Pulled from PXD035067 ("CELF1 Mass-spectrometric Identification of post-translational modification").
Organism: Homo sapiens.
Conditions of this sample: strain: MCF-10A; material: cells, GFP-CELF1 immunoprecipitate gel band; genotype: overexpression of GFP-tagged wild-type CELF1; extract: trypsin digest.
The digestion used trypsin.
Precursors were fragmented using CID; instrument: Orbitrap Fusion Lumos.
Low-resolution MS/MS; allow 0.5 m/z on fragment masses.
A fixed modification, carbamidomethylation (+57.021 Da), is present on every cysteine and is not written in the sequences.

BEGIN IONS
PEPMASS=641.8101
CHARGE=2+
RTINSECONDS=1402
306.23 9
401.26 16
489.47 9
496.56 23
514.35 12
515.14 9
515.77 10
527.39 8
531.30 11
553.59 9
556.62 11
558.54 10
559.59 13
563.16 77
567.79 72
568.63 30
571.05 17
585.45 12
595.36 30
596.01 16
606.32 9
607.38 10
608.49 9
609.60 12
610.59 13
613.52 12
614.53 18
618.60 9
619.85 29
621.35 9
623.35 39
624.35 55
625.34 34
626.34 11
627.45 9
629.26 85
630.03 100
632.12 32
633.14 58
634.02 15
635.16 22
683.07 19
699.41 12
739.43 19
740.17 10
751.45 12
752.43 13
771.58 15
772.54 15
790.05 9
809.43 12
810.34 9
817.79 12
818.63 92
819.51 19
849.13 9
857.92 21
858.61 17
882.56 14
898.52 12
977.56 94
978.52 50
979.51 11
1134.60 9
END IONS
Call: AALEAQNALHNM
Match confidence: almost certain
Also possible: none close
Mods: none | Chemical formula: C53H87N17O18S | Error: -6.2 ppm | Backbone bonds with an ion: 6 of 11 | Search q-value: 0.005 | Measured neutral mass: 1281.606 Da | Peptide ends: one end was not made by the enzyme | Order not fixed by the main ion series: L3-E4, A5-Q6, A8-L9, H10-M12
Interpreted peaks:
| m/z | ion |
|---|---|
| 633.14 | prec-18(2+) |
| 571.05 | y10(2+) |
| 401.26 | y3 |
| 882.56 | b9 |
| 752.43 | b8-17 |
| 898.52 | y8 |
| 585.45 | y5 |
| 699.41 | y6 |
| 514.35 | y4 or y9(2+) |
| 751.45 | b8-18 |
| 606.32 | y11(2+) |